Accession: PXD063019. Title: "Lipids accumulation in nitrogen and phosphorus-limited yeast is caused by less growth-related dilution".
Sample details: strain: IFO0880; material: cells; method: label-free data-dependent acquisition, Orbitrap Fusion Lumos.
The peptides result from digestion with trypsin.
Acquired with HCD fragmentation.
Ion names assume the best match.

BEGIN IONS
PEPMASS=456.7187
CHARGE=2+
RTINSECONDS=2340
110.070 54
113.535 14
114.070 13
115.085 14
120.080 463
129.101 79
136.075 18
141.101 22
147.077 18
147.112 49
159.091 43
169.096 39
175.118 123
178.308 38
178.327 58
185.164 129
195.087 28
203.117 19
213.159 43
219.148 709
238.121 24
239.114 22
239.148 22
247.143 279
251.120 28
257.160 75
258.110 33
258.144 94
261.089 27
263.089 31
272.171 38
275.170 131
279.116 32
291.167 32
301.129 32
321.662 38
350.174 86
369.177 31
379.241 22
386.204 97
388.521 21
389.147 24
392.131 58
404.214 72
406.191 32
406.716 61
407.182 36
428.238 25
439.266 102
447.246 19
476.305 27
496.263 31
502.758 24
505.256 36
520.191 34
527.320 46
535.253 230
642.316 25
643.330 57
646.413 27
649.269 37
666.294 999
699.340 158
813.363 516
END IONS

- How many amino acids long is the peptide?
  7 residues long.

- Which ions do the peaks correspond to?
  120.080: imm(F), 129.101: y1-H2O, 147.112: y1, 219.148: a2, 247.143: b2, 251.120: internal FM-CO, 257.160: y2-H2O, 258.110: internal EQ, 258.144: y2-NH3, 261.089: internal ME, 263.089: internal MM, 275.170: y2, 279.116: internal FM, 386.204: y3-H2O, 389.147: internal MEQ, 392.131: internal MME, 404.214: y3, 407.182: y6^2+, 520.191: internal MMEQ, 535.253: y4, 649.269: y5-NH3, 666.294: y5, 813.363: y6

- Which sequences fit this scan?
  VFMMEQK
Posterior probability: 0.99

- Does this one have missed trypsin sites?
  No.

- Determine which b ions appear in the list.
  b2.